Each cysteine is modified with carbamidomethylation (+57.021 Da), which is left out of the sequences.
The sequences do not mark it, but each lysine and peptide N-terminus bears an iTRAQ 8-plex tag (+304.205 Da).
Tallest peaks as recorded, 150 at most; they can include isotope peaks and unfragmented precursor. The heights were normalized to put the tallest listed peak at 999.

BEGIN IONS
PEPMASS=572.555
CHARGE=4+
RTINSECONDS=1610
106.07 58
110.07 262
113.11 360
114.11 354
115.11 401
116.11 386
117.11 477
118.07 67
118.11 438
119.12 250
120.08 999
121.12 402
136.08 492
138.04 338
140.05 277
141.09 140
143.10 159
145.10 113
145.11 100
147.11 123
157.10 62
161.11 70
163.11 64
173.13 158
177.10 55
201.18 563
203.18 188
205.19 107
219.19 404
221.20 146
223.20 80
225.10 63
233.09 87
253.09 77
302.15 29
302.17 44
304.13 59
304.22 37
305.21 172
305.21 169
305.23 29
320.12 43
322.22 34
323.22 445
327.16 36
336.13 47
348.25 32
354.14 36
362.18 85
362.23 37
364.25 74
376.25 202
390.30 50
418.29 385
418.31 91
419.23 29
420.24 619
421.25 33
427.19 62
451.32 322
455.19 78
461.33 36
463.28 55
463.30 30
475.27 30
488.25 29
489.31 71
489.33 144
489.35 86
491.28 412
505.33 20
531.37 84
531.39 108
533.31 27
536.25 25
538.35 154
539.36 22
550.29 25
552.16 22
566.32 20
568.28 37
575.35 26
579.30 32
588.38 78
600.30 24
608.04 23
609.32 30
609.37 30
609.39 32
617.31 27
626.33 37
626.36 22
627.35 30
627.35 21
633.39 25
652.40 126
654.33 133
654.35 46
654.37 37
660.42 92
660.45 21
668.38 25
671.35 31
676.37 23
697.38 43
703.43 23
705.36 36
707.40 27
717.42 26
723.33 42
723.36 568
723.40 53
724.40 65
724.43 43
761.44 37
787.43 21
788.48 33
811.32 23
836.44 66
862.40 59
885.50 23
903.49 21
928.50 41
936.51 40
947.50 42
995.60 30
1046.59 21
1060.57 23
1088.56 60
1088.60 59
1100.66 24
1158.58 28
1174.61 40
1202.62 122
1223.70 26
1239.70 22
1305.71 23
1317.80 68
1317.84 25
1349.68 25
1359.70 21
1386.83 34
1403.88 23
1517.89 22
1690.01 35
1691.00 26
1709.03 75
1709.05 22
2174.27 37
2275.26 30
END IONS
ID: LLEQDNDNLGFDASK (confidence 0.90)
Modifications: only the fixed ones
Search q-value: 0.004
Precursor neutral mass: 2286.191 Da
Residues the ladder does not order: N6-L9, G10-D12
Peak identities: 451.32 y1, 538.35 y2, 609.39 y3, 928.50 y6, 418.29 b1, 531.39 b2, 660.42 b3, 788.48 b4, 903.49 b5, 1359.70 b9, 885.50 b5-18, 390.30 a1, 113.11 reporter ion, 114.11 reporter ion, 115.11 reporter ion, 116.11 reporter ion, 117.11 reporter ion, 118.11 reporter ion, 119.12 reporter ion, 121.12 reporter ion

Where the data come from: The sample under study is from Arachis hypogaea. Peptides were generated by digestion with trypsin. Mass spectrometer: TripleTOF 5600.